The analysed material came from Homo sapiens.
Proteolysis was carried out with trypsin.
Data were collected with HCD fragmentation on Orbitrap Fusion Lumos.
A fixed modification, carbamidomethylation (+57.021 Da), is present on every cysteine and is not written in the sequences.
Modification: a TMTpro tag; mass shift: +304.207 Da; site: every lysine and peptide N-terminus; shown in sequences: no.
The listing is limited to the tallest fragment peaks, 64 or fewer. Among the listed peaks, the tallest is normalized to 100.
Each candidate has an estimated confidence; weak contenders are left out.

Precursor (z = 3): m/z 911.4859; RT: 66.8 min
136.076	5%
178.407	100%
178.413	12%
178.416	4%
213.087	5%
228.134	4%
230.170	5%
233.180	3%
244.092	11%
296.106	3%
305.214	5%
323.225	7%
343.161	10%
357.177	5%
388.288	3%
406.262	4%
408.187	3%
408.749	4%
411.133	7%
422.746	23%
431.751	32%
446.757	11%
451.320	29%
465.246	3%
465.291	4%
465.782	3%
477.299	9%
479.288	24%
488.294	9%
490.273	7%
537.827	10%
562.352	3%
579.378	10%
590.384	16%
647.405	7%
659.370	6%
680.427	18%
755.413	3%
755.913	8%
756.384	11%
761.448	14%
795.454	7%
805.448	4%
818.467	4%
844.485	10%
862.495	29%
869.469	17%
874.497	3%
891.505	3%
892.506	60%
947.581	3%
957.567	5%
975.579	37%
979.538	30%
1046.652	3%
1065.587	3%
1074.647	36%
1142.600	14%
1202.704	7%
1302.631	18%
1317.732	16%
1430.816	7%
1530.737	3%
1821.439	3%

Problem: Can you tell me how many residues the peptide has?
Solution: It has 19 residues.

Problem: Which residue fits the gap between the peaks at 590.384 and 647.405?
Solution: Delta = 57.021; match: glycine (G) (residue mass 57.021).

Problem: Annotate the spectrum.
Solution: imm Y = 136.076, PD internal = 213.087, VQ internal = 228.134, QD internal = 244.092, whole tag = 305.214, VQD internal = 343.161, QDI internal = 357.177, b1 = 406.262, CYS internal = 411.133, y5 2+ = 446.757, y1 = 451.320, b2 = 477.299, y6 2+ = 490.273, y2-NH3 = 562.352, y2 = 579.378, b3 = 590.384, b4 = 647.405, y3 = 680.427, b5 = 761.448, y4 = 795.454, b6-H2O = 844.485, b6 = 862.495, y5-H2O = 874.497, y5 = 892.506, a7 = 947.581, b7-H2O = 957.567, b7 = 975.579, y6 = 979.538, a8 = 1046.652, b8 = 1074.647, y7 = 1142.600, b9 = 1202.704, y8 = 1302.631, b10 = 1317.732, b11 = 1430.816, y10 = 1530.737

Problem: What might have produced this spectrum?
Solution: TAIGNTLVQDICYSPDTQK
Reliability: confident
Alternatives: -

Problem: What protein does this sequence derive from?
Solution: Phenazine biosynthesis-like domain-containing protein (PBLD, P30039), residues 142 to 160.

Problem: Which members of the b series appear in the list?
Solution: b1, b2, b3, b4, b5, b6, b7, b8, b9, b10 and b11.